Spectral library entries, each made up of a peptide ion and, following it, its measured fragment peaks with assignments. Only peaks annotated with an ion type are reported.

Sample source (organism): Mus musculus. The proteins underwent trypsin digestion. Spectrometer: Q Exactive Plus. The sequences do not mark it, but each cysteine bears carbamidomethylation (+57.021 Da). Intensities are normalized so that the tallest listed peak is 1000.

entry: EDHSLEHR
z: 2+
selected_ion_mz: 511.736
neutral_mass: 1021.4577
mass_to_charge: [84.045,110.072,158.094,175.120,312.178,364.127,382.136,441.220,451.162,502.727,554.305,641.337]
y: [67,1000,63,598,535,202,83,311,106,84,227,728]
ann: ["imm E-H2O","imm H","y1-NH3","y1","y2","b3-H2O","b3","y3","b4-H2O","precursor-H2O 2+","y4","y5"]
Reliability: secure, 99%